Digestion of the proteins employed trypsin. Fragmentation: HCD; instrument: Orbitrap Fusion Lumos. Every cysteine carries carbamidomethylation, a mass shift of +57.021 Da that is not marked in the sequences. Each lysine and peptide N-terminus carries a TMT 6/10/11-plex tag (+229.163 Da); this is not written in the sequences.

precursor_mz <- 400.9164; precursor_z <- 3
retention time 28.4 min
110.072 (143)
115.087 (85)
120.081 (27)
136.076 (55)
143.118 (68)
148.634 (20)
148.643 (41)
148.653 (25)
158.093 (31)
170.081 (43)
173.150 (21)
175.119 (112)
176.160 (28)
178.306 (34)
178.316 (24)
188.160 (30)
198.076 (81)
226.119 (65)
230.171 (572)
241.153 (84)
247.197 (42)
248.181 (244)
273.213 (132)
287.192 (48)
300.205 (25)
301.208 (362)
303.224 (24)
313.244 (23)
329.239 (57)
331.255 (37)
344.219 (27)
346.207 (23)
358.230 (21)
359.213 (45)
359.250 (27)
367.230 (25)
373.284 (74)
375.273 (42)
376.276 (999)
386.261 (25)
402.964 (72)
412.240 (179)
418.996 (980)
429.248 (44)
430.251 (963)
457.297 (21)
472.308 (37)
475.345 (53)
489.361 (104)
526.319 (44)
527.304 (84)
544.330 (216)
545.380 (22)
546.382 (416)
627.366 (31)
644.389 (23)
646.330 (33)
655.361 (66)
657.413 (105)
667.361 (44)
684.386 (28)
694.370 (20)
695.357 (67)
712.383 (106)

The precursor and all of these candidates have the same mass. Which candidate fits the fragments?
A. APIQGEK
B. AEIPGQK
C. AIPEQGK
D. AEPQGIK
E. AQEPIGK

Answer: D (AEPQGIK). Match counts for b and y ions: 2 for A, 3 for B, 2 for C, 8 for D and 4 for E.

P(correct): 0.99
Fragment ions: y1 (376.276), b2 (430.251), cleaved tag (230.171), y3 (546.382), b1 (301.208), b2-H2O (412.240), a1 (273.213), b5 (712.383), y4-NH3 (657.413), y2 (489.361), b3 (527.304), b5-NH3 (695.357), b4 (655.361), int. PQ (226.119), a4 (627.366), a5 (684.386), y1-NH3 (359.250), b5-H2O (694.370)